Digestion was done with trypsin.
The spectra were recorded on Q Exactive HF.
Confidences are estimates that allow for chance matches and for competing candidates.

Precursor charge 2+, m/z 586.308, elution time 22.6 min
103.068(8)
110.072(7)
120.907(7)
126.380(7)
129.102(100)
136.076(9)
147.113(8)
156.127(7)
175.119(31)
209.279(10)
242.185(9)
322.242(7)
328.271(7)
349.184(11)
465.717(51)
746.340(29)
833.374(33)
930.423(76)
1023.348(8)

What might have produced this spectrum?
KLPSGPQDSSR
Reliability: confident

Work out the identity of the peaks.
y1 (175.12), b2 (242.19), y3 (349.18), y9++ (465.72), y7 (746.34), y8 (833.37), y9 (930.42)

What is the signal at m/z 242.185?
The annotation at m/z 242.185 is b2, which stands for the first 2 residues (KL), charge 1+.

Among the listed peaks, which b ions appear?
b2.

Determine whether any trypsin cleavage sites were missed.
n = 1; after K1.

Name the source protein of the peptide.
USP6 N-terminal-like protein (USP6NL, Q92738), residues 452 to 462.